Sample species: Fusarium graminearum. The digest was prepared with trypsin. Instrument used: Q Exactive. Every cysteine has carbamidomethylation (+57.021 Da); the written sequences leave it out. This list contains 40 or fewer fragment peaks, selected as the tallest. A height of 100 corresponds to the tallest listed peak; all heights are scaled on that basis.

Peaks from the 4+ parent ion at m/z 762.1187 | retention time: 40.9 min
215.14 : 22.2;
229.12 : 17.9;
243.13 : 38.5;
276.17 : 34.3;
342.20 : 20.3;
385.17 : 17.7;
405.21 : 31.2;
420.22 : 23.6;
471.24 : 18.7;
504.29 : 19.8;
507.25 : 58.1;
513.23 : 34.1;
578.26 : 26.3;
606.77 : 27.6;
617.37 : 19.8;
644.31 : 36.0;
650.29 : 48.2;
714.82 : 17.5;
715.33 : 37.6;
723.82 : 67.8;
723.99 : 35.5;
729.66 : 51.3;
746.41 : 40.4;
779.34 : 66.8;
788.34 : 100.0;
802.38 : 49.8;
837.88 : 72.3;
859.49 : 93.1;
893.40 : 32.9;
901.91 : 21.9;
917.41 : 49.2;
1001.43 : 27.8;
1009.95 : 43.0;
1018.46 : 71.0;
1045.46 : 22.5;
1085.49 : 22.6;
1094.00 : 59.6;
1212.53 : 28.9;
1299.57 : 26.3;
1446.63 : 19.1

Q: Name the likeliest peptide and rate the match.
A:
* FKEVLELPASEQVEFSGHTDSAHSGSTR (0.99)

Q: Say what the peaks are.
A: y4 at 420.22; y5 at 507.25; y6 at 644.31; y8 at 802.38; y9 at 917.41; y10 at 1018.46; y11^2 at 578.26; y12 at 1212.53; y12^2 at 606.77; y13 at 1299.57; y13^2 at 650.29; y14 at 1446.63; y14^2 at 723.82; y15^2 at 788.34; y16^2 at 837.88; y17^2 at 901.91; y19^2 at 1009.95; y20^2 at 1045.46; y21^2 at 1094.00; y21^3 at 729.66; b2 at 276.17; b3 at 405.21; b4 at 504.29; b5 at 617.37; b6 at 746.41; b7 at 859.49; y10-NH3 at 1001.43; y14-H2O^2 at 714.82; y15-H2O^2 at 779.34; y17-NH3^2 at 893.40; int LE-CO at 215.14; int EV at 229.12; int LE at 243.13; int EVL at 342.20; int EVLE at 471.24; int PASEQ at 513.23

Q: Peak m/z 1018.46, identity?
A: At m/z 1018.46 the ion is y10, which denotes the last 10 residues (TDSAHSGSTR), charge 1+.

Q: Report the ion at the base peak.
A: At m/z 788.34 the ion is y15^2, which denotes the last 15 residues (EFSGHTDSAHSGSTR), charge 2+.

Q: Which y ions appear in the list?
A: y4, y5, y6, y8, y9, y10, y11, y12, y13, y14, y15, y16, y17, y19, y20 and y21.